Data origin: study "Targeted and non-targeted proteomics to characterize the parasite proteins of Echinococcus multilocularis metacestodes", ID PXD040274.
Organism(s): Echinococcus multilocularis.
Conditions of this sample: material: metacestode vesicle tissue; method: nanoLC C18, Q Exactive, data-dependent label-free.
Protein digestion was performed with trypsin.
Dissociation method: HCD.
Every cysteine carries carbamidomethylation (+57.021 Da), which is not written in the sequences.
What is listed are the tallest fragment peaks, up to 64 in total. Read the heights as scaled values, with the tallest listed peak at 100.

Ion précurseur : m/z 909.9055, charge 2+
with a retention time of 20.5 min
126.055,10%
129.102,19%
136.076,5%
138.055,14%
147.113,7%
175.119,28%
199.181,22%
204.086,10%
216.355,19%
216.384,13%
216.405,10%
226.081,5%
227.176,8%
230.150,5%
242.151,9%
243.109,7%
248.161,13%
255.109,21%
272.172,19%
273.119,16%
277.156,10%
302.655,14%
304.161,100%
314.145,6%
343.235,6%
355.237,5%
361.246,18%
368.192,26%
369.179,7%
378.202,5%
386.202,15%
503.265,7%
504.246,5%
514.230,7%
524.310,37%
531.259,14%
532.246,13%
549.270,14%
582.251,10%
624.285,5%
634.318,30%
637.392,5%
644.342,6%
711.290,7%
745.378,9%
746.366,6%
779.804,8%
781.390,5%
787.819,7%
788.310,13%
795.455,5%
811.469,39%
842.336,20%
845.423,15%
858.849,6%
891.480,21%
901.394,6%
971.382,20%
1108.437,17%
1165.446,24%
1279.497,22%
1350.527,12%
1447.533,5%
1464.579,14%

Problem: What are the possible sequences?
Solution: ILQNANGHEMEYDER
Chance of being right: 99%

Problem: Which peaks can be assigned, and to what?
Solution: 136.076 Imm-Y, 175.119 y1, 199.181 a2, 227.176 b2, 243.109 ANG internal, 304.161 y2, 314.145 QNA internal, 355.237 b3, 582.251 y4, 711.290 y5, 787.819 y13-H2O²⁺, 788.310 y13-NH3²⁺, 842.336 y6, 901.394 prec-NH3²⁺, 971.382 y7, 1108.437 y8, 1165.446 y9, 1279.497 y10, 1350.527 y11, 1447.533 y12-NH3, 1464.579 y12